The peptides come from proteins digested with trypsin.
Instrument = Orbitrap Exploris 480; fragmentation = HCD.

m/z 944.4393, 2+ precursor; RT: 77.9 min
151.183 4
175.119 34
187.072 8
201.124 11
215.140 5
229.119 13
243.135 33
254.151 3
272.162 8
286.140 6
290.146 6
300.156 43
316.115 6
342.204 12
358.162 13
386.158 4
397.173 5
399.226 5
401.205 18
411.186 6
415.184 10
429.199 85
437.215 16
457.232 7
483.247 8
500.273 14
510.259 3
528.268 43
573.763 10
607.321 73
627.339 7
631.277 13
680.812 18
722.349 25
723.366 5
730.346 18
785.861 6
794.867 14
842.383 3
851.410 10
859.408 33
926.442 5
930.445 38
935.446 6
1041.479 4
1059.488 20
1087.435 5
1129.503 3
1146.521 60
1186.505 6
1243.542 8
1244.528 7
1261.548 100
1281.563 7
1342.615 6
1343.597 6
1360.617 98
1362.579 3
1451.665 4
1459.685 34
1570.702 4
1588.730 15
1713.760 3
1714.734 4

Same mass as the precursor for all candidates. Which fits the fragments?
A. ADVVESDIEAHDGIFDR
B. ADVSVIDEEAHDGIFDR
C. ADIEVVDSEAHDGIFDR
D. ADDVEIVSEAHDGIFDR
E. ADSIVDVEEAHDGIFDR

C, which is ADIEVVDSEAHDGIFDR.

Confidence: near certain
Ion assignments: 175.119 [y1] | 187.072 [b2] | 201.124 [internal-DI-CO] | 215.140 [internal-IE-CO] | 229.119 [internal-DI] | 243.135 [internal-IE] | 272.162 [a3] | 286.140 [internal-DGI] | 290.146 [y2] | 300.156 [b3] | 342.204 [internal-IEV] | 358.162 [internal-DIE] | 401.205 [a4] | 411.186 [b4-H2O] | 429.199 [b4] | 437.215 [y3] | 457.232 [internal-DIEV] | 500.273 [a5] | 510.259 [b5-H2O] | 528.268 [b5] | 573.763 [y10++] | 607.321 [y5] | 627.339 [b6] | 631.277 [y11++] | 680.812 [y12++] | 722.349 [y6] | 730.346 [y13++] | 785.861 [y14-H2O++] | 794.867 [y14++] | 842.383 [y7-NH3] | 851.410 [y15++] | 859.408 [y7] | 930.445 [y8] | 1041.479 [y9-H2O] | 1059.488 [y9] | 1129.503 [y10-NH3] | 1146.521 [y10] | 1243.542 [y11-H2O] | 1244.528 [y11-NH3] | 1261.548 [y11] | 1281.563 [b12] | 1342.615 [y12-H2O] | 1343.597 [y12-NH3] | 1360.617 [y12] | 1451.665 [b14] | 1459.685 [y13] | 1588.730 [y14] | 1713.760 [b16]